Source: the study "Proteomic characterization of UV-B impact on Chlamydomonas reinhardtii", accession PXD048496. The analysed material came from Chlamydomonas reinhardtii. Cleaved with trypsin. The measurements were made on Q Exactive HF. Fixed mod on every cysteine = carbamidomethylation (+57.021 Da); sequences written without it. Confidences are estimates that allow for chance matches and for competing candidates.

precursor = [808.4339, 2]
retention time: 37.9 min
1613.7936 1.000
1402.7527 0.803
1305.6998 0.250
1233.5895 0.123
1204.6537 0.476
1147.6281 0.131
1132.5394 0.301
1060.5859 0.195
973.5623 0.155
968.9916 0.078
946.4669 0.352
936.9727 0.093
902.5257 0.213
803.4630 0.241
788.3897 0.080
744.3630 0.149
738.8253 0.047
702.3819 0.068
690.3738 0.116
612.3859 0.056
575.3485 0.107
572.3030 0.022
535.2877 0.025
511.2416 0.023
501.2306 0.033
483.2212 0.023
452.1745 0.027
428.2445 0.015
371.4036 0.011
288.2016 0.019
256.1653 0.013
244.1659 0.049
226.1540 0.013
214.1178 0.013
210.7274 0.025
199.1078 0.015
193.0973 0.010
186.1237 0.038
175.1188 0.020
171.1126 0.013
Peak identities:
- 175.1188: y1
- 288.2016: y2
- 575.3485: y5
- 690.3738: y6
- 803.4630: y7
- 902.5257: y8
- 973.5623: y9
- 1060.5859: y10
- 1147.6281: y11
- 1204.6537: y12
- 1305.6998: y13
- 1402.7527: y14
- 214.1178: b2
- 186.1237: a2
- 171.1126: AV internal
- 199.1078: PT internal
- 501.2306: PTGSSA internal
Possible identities:
* NVPTGSSAVIDSTVLR (prob. 99%)
Share of listed intensity explained: 52%
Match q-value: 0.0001